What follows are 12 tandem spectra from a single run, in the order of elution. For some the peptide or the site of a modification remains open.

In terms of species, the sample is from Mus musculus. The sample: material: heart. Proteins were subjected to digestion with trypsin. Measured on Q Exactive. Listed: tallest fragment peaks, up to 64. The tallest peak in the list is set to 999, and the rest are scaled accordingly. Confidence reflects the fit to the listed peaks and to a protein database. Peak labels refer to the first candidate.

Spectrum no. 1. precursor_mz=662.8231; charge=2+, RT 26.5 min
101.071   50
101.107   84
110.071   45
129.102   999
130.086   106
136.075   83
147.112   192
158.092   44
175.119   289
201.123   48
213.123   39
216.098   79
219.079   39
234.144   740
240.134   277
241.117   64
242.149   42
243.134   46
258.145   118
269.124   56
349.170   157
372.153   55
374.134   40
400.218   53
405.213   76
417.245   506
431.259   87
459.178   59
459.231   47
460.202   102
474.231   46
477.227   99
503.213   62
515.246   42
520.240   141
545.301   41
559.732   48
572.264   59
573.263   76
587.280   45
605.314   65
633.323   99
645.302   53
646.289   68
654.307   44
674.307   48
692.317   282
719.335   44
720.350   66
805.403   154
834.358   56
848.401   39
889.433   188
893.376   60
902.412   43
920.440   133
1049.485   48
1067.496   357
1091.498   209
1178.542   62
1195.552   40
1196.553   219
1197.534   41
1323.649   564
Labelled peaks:
147.112: y(1) +K
234.144: y(2) +S
349.170: y(3) +N(deam)
477.227: y(4) +Q
692.317: y(6) +SQ
805.403: y(7) +I
920.440: y(8) +D
1067.496: y(9) +F
1196.553: y(10) +E
258.145: b(2) +KE
405.213: b(3) +F
520.240: b(4) +D
633.323: b(5) +I
720.350: b(6) +S
848.401: b(7) +Q
1091.498: b(9) +QN(deam)
1178.542: b(10) +S
129.102: y(1)-18
130.086: y(1)-17
460.202: y(4)-17
587.280: y(5)-18
674.307: y(6)-18
902.412: y(8)-18
1049.485: y(9)-18
240.134: b(2)-18
241.117: b(2)-17
503.213: b(4)-17
101.107: a(1)
654.307: precursor-17^2
201.123: internal-IS
216.098: internal-SQ
372.153: internal-QQN(deam)
101.071: Q immonium
ID: KEFDISQQN(deam)SK (confidence 99%)
Source protein: Myosin-6 (Myh6, Q02566)

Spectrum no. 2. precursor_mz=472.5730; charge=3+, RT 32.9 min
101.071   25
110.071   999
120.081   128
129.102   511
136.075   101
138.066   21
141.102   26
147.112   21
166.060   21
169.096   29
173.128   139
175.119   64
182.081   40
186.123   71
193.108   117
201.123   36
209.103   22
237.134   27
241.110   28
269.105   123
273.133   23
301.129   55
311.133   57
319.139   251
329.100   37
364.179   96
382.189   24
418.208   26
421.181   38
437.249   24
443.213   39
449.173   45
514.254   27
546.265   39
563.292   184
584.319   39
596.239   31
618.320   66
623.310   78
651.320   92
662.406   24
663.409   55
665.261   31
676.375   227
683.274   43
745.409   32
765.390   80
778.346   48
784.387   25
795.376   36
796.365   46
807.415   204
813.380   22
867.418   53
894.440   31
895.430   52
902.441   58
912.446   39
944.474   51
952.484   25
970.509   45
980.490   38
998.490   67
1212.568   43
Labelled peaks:
182.081: y(1) +Y
319.139: y(2) +H
418.208: y(3) +V
618.320: y(5) +SL
765.390: y(6) +F
902.441: y(7) +H
186.123: b(2) +GK
514.254: b(5) +QEA
651.320: b(6) +H
443.213: b(8)^2 +FS
998.490: b(9) +L
301.129: y(2)-18
1212.568: y(10)-18
169.096: b(2)-17
867.418: b(8)-18
980.490: b(9)-18
970.509: a(9)
173.128: internal-SL-28
201.123: internal-SL
209.103: internal-AH
237.134: internal-VH
437.249: internal-SLVH
101.071: Q immonium
110.071: H immonium
120.081: F immonium
136.075: Y immonium
ID: GKQEAHFSLVHY (confidence 99%)

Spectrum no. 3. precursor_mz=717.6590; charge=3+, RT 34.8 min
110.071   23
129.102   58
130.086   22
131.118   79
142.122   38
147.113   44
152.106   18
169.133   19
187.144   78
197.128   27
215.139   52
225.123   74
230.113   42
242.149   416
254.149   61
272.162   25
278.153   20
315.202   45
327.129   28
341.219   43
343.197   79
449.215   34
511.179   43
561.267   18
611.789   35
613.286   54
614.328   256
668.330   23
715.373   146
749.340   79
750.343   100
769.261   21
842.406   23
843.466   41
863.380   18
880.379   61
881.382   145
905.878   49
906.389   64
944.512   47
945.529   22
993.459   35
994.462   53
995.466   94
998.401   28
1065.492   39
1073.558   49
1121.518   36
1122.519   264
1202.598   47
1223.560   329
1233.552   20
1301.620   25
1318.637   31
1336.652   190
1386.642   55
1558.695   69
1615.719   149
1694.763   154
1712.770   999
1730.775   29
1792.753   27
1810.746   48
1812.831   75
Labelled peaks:
614.328: y(6)
715.373: y(7) +T
843.466: y(8) +K
944.512: y(9) +T
1073.558: y(10) +E
1202.598: y(11) +E
1810.746: y(17)
905.878: y(17)^2
242.149: b(2) +LQ
341.219: b(3) +V
1792.753: b(17)
1386.642: y(13)-98
1558.695: y(15)-98
1615.719: y(16)-98
1712.770: y(17)-98
225.123: b(2)-17
169.133: internal-VP-28
197.128: internal-VP
254.149: internal-VPG
327.129: internal-PGGD
ID: LQVPGGDS(ph)DEETKTPSASPR (confidence 95%)
Source protein: Obscurin (Obscn, A2AAJ9)

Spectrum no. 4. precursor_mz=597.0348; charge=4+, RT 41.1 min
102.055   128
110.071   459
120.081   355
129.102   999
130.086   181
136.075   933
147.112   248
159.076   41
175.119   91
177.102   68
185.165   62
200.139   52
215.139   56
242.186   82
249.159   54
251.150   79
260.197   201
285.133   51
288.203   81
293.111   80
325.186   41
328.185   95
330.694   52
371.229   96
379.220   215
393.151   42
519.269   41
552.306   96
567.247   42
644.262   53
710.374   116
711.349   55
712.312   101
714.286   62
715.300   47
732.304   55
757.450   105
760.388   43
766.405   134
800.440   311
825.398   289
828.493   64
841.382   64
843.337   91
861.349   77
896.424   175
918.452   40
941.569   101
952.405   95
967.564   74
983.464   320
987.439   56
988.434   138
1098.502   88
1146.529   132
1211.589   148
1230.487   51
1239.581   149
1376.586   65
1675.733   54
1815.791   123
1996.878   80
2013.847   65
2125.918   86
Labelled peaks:
147.112: y(1) +K
260.197: y(2) +L
552.306: y(4) +YE
710.374: y(6) +GT
825.398: y(7) +D
896.424: y(8) +A
983.464: y(9) +S
1146.529: y(10) +Y
242.186: b(2) +LK
371.229: b(3) +E
1239.581: b(10)
1675.733: b(14)
1996.878: b(17) +GTY
2125.918: b(18) +E
129.102: y(1)-18
130.086: y(1)-17
1815.791: b(16)-18
1211.589: a(10)
159.076: internal-SA
285.133: internal-HF
293.111: internal-YE
102.055: E immonium
110.071: H immonium
120.081: F immonium
136.075: Y immonium
ID: LKEN(deam)GHFQFHYSADGTYELK (confidence 95%)
Source protein: Titin (Ttn, A2ASS6)

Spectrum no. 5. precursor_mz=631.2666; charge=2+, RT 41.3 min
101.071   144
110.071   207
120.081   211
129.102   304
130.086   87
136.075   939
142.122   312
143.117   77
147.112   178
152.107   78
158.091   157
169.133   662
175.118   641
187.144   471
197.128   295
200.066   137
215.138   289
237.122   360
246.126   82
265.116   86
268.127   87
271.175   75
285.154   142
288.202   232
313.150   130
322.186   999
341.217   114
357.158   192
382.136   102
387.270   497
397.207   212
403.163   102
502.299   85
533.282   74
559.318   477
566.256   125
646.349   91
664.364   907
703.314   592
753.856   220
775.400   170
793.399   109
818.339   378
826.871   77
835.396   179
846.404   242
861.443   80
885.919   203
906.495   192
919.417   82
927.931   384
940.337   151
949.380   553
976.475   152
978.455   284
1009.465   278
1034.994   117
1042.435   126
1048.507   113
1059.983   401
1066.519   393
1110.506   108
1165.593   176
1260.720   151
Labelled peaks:
175.118: y(1) +R
322.186: y(2) +F
566.256: y(4) +ED
703.314: y(5) +H
818.339: y(6) +D
949.380: y(7) +M
200.066: b(2) +(fo)-NG
313.150: b(3) +L
940.337: b(8)
158.091: y(1)-17
285.154: a(3)
382.136: internal-DHE
110.071: H immonium
120.081: F immonium
ID: (fo)-NGLMDHEDFR (confidence 80%)

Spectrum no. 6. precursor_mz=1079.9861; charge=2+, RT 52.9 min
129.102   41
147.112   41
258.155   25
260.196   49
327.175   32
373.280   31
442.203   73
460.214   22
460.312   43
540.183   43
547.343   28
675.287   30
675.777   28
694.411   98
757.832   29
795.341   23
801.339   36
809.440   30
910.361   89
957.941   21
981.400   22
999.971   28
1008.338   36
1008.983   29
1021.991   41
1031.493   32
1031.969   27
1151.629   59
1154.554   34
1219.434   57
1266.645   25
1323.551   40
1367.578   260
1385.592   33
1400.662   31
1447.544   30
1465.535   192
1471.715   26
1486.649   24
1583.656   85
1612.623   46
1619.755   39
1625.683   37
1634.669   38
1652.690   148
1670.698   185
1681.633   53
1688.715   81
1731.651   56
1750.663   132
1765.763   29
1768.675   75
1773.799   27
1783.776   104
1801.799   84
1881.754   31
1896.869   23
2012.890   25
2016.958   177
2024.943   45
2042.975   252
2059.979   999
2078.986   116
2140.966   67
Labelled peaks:
147.112: y(1) +K
260.196: y(2) +L
373.280: y(3) +L
460.312: y(4) +S
547.343: y(5) +S
694.411: y(6) +F
809.440: y(7) +D
1151.629: y(11)
1266.645: y(12) +D
258.155: b(2) +RT
540.183: b(4) +S(ph)D
1008.338: b(8)
1612.623: b(14)
129.102: y(1)-18
327.175: b(3)-98
442.203: b(4)-98
795.341: b(7)-98
910.361: b(8)-98
981.400: b(9)-98
1219.434: b(11)-18
1367.578: b(13)-98
1447.544: b(13)-18
757.832: b(14)-98^2
1681.633: b(15)-18
801.339: b(15)-98^2
1688.715: b(16)-98
1768.675: b(16)-18
1801.799: b(17)-98
1881.754: b(17)-18
957.941: b(18)-98^2
ID: RTS(ph)DSHEDAGTLDFSSLLK (confidence 55%); else RTSDS(ph)HEDAGTLDFSSLLK (confidence 40%)
Source protein: Myosin-binding protein C, cardiac-type (Mybpc3, Q3UIK0)

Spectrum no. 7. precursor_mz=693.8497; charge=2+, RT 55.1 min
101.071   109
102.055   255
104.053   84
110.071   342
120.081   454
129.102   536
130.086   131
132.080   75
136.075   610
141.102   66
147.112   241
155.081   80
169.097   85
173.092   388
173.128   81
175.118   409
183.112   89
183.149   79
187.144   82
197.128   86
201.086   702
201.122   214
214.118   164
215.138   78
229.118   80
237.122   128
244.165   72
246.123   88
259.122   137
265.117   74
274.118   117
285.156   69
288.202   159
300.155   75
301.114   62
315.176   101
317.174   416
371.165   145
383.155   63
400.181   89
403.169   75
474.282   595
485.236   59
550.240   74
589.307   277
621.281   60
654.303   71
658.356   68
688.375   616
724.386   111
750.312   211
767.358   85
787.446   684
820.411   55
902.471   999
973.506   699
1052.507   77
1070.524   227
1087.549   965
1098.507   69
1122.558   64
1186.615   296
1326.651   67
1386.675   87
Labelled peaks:
175.118: y(1) +R
288.202: y(2) +I
474.282: y(3) +W
589.307: y(4) +D
688.375: y(5) +V
787.446: y(6) +V
902.471: y(7) +D
973.506: y(8) +A
1087.549: y(9) +N
1186.615: y(10) +V
201.086: b(2) +AE
300.155: b(3) +V
485.236: b(5) +NA
1070.524: y(9)-17
173.092: a(2)
201.122: internal-EV-28
214.118: internal-VN
229.118: internal-EV
285.156: internal-VNA
301.114: internal-NAD
400.181: internal-VNAD
102.055: E immonium
ID: AEVNADVVDWIR (confidence 90%)
Source protein: Protein-glutamine gamma-glutamyltransferase 2 (Tgm2, P21981)

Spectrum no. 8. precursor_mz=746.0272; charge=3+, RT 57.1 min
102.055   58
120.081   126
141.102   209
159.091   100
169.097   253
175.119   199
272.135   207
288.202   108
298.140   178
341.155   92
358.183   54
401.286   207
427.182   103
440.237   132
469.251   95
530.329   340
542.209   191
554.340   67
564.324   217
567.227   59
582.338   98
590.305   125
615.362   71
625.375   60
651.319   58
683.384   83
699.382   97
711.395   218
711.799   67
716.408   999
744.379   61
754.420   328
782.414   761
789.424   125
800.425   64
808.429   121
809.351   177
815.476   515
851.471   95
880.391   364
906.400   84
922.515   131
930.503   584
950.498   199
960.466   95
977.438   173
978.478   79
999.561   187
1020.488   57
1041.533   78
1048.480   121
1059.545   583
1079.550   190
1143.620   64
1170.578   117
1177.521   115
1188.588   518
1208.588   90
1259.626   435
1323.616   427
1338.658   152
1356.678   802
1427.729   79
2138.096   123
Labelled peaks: none
ID: no confident match

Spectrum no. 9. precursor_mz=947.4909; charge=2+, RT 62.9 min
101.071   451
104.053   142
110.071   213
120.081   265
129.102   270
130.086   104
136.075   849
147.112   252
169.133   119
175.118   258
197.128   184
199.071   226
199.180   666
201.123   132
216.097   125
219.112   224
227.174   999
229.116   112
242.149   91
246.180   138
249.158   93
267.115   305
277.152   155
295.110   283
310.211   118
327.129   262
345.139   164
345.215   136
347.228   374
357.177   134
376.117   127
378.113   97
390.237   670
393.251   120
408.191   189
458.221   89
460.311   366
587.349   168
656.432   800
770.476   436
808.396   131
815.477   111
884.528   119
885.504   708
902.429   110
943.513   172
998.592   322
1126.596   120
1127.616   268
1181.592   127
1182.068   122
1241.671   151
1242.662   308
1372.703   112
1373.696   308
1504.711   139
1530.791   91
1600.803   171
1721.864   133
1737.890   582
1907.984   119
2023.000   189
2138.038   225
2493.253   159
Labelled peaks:
147.112: y(1) +K
246.180: y(2) +V
347.228: y(3) +T
460.311: y(4) +L
656.432: y(6) +PV
770.476: y(7) +N
885.504: y(8) +N(deam)
998.592: y(9) +I
1127.616: y(10) +E
1242.662: y(11) +D
1373.696: y(12) +M
227.174: b(2) +IL
390.237: b(3) +Y
129.102: y(1)-18
130.086: y(1)-17
199.180: a(2)
169.133: internal-PV-28
197.128: internal-PV
201.123: internal-TV
229.116: internal-IN(deam)
249.158: internal-LY-28
267.115: internal-YM-28
277.152: internal-LY
295.110: internal-YM
310.211: internal-PVL
327.129: internal-N(deam)NP
376.117: internal-MDE
378.113: internal-MMD
408.191: internal-LYM
104.053: M immonium
136.075: Y immonium
ID: ILYMMDEIN(deam)NPVLTVK (confidence 98%)

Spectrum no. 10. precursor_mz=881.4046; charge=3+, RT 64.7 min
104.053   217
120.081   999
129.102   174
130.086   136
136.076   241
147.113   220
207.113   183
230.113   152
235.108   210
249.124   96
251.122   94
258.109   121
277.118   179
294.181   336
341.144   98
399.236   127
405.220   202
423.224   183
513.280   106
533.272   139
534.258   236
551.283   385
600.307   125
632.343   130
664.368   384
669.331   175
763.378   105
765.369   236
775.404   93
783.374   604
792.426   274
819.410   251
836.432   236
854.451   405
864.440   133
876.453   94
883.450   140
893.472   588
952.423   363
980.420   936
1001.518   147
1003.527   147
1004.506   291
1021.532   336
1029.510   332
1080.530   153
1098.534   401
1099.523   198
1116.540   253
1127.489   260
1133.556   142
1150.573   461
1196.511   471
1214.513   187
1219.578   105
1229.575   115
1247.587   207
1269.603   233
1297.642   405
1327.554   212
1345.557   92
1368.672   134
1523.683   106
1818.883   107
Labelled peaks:
147.113: y(1) +K
294.181: y(2) +F
423.224: y(3) +E
551.283: y(4) +Q
664.368: y(5) +I
792.426: y(6) +Q
893.472: y(7) +T
1021.532: y(8) +Q
1150.573: y(9) +E
1297.642: y(10) +F
399.236: b(3) +RIE
513.280: b(5) +GG
600.307: b(6) +S
980.420: b(9) +S(ph)NV
1127.489: b(10) +F
1214.513: b(11) +S
1345.557: b(12) +M
129.102: y(1)-18
130.086: y(1)-17
533.272: y(4)-18
534.258: y(4)-17
775.404: y(6)-17
876.453: y(7)-17
1003.527: y(8)-18
1004.506: y(8)-17
1133.556: y(9)-17
669.331: b(7)-98
783.374: b(8)-98
1029.510: b(10)-98
1116.540: b(11)-98
1196.511: b(11)-18
1247.587: b(12)-98
1327.554: b(12)-18
1523.683: b(14)-98
952.423: a(9)
207.113: internal-FS-28
230.113: internal-QT
235.108: internal-FS
249.124: internal-FE-28
258.109: internal-EQ
277.118: internal-FE
104.053: M immonium
120.081: F immonium
ID: RIEGGSS(ph)NVFSMFEQTQIQEFK (confidence 90%); else RIEGGS(ph)SNVFSMFEQTQIQEFK (confidence 5%)

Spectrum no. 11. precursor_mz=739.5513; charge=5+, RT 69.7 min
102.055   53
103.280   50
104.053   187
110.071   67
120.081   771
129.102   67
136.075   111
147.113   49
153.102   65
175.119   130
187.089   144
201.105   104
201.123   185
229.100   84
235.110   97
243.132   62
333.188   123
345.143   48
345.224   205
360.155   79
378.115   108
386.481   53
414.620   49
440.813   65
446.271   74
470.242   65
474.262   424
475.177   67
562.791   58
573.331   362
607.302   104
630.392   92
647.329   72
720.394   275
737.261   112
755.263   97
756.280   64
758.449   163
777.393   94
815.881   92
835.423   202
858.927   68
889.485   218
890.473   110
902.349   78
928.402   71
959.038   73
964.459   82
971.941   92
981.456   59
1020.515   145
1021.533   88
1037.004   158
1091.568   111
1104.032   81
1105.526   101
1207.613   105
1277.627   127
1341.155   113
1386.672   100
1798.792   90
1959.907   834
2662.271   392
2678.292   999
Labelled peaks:
175.119: y(1) +R
345.224: y(3) +GL
474.262: y(4) +E
573.331: y(5) +V
720.394: y(6) +F
835.423: y(7) +D
964.459: y(8) +E
1386.672: y(12)
1959.907: y(17)
1037.004: y(18)^2 +I
1105.526: y(19)^2 +H
378.115: b(3) +MMD
755.263: b(6) +FET
902.349: b(7) +F
971.941: y(17)-17^2
2662.271: y(23)-17
737.261: b(6)-18
201.105: internal-PM-28
201.123: internal-IS
229.100: internal-PM
470.242: internal-PMLQ
102.055: E immonium
104.053: M immonium
110.071: H immonium
120.081: F immonium
136.075: Y immonium
ID: MMDFETFLPMLQHISKN(deam)KDTGTYEDFVEGLR (confidence 60%)

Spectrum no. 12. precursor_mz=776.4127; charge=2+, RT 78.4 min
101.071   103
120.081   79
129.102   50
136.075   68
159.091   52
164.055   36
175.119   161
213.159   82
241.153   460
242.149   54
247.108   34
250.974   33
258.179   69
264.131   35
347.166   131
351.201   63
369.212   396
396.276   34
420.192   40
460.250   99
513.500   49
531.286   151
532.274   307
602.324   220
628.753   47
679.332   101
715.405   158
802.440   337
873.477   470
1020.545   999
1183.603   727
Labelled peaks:
175.119: y(1) +R
347.166: y(3) +GD
460.250: y(4) +I
531.286: y(5) +A
602.324: y(6) +A
715.405: y(7) +I
802.440: y(8) +S
873.477: y(9) +A
1020.545: y(10) +F
1183.603: y(11) +Y
241.153: b(2) +(fo)-VI
369.212: b(3) +Q
532.274: b(4) +Y
351.201: b(3)-18
213.159: a(2)
242.149: internal-IQ
101.071: Q immonium
120.081: F immonium
136.075: Y immonium
ID: (fo)-VIQYFASIAAIGDR (confidence 85%)
Source protein: Myosin-6 (Myh6, Q02566)